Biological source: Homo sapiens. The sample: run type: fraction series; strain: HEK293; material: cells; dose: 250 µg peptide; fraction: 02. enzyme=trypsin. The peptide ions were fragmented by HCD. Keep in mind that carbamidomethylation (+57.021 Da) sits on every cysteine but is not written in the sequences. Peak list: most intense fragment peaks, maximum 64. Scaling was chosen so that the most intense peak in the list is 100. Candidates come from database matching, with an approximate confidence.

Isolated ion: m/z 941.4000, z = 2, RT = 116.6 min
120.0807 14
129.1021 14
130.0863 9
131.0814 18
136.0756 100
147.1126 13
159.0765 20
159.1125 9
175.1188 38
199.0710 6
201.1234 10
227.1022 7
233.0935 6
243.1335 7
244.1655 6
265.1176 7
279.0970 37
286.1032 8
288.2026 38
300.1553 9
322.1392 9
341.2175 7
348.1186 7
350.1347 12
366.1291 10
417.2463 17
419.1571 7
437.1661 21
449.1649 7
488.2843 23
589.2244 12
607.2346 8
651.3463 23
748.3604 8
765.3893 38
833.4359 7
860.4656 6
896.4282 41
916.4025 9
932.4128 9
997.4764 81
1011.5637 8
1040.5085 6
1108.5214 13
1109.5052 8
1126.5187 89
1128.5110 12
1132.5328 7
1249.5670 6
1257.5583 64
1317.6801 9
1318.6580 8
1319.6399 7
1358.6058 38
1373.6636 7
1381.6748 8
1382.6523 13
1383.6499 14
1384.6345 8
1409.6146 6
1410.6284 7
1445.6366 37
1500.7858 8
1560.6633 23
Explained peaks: 175.12 is y(1)+ +R; 288.20 is y(2)+ +I; 417.25 is y(3)+ +Q(+0.98); 488.28 is y(4)+ +A; 651.35 is y(5)+ +Y; 765.39 is y(6)+ +N; 896.43 is y(7)+ +M; 997.48 is y(8)+ +T; 1126.52 is y(9)+ +E; 1257.56 is y(10)+ +M; 1358.61 is y(11)+ +T; 1445.64 is y(12)+ +S; 1560.66 is y(13)+ +D; 159.08 is b(2)+ +SA; 322.14 is b(3)+ +Y; 437.17 is b(4)+ +D; 748.36 is y(6)-NH3+; 419.16 is b(4)-H2O+; 607.23 is b(6)-H2O+; 131.08 is a(2)+; 233.09 is TM internal; 243.13 is Q(+0.98)I internal; 279.10 is YD internal; 348.12 is YDS-H2O internal; 350.13 is AYD internal; 366.13 is YDS internal; 136.08 is Y immonium
Potential peptides:
- SAYDSTMETMNYAQ(+0.98)IR | 0.99
PTMs: deamidation on Q14 | Chemical formula: C78H120N20O30S2 | Calculated mass: 1880.7921 Da | Mass error: -3.5 ppm | Share of listed intensity explained: 71% | Bond coverage: 14 of 15 | Observed mass: 1880.785 Da | Stretches of unproven order: S1-A2